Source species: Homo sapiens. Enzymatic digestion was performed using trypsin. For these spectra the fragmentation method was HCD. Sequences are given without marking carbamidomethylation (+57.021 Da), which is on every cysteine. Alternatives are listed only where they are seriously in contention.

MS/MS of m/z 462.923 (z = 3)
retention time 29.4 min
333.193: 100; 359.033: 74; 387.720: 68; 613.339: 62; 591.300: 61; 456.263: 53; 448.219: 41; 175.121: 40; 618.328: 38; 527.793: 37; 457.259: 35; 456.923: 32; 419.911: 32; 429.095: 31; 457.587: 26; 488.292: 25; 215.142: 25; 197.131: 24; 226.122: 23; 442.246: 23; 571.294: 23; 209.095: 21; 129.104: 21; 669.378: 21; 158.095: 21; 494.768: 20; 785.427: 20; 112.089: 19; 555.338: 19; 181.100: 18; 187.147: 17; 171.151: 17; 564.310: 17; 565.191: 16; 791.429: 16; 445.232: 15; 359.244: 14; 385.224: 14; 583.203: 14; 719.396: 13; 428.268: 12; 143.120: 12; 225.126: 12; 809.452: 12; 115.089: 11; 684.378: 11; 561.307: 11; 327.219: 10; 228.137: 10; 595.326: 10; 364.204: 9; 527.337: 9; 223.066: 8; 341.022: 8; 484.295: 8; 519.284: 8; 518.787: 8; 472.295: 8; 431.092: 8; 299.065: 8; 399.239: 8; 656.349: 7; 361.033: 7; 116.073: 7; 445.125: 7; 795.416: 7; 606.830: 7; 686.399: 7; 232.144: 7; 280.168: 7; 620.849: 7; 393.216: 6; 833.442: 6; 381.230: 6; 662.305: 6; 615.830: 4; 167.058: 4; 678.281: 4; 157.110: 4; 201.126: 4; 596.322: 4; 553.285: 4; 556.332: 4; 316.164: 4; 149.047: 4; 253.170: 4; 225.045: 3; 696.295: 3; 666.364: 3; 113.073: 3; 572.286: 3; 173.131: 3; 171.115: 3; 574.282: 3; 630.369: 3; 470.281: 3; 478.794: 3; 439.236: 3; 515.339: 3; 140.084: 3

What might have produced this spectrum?
ELRVN[+0.9840]RGLDTGR
Estimated probability: 0.99
Could also be: -

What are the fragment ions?
y1 +R at 175.121; y2 +G at 232.144; y3 +T at 333.193; y4 +D at 448.219; y5 +L at 561.307; y6 +G at 618.328; y7^2 +R at 387.720; y8^2 +N[+0.9840] at 445.232; y9^2 +V at 494.768; y11^3 +LR at 419.911; b3 +ELR at 399.239; b5 +VN[+0.9840] at 613.339; b6^2 +R at 385.224; b8^2 +GL at 470.281; b9^2 +D at 527.793; b11^2 +TG at 606.830; y1-18 at 157.110; y1-17 at 158.095; y3-17 at 316.164; y10-17^2 at 564.310; y11-17^2 at 620.849; b2-18 at 225.126; b3-18 at 381.230; b5-18 at 595.326; b9-18^2 at 518.787; b9-17^2 at 519.284; a2 at 215.142; precursor-18^3 at 456.923; internal RGL at 327.219; internal N[+0.9840]RGL at 442.246; internal LRVN[+0.9840] at 484.295; imm R-17 at 112.089; precursor-18^3 iso1 at 457.259